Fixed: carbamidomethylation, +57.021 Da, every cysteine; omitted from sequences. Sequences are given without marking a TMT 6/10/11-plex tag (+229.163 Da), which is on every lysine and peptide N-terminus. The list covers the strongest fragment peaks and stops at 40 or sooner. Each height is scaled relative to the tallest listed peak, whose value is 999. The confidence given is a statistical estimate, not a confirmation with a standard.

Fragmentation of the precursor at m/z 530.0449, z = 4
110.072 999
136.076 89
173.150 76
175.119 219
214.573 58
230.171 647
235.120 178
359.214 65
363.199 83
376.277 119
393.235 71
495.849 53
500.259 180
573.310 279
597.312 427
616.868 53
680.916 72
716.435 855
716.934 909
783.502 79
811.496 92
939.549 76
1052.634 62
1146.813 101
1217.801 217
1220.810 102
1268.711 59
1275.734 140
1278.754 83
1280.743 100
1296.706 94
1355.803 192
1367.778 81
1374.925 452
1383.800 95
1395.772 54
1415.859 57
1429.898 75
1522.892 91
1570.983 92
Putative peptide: EVDPLRIPPHHPHTSR (0.99)
Elemental formula: C91[13C]4H150N29[15N]O25
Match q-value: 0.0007
Interpreted peaks:
ion	m/z
y1	175.12
y3	363.20
y4	500.26
y5	597.31
b1	359.21
b3	573.31
b6	939.55
b7	1052.63
b10	1383.80
a10	1355.80
immonium H	110.07
intact tag	230.17

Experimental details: Sample source (organism): Homo sapiens. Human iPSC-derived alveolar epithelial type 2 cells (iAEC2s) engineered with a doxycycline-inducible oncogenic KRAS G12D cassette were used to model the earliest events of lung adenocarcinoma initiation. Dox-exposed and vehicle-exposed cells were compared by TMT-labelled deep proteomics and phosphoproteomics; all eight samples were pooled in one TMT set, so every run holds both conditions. The sample: strain: iPSC line with NKX2-1 GFP and SFTPC tdTomato reporters; material: iPSC-derived alveolar epithelial type 2 cells; genotype: doxycycline-inducible KRAS G12D in AAVS1; extract: whole proteome; tmt mix: doxycycline vs vehicle. Proteolysis was carried out with trypsin. What were the spectra measured on? Q Exactive HF-X. Where isotope peaks gave a fragment's charge, it was converted to its singly charged m/z.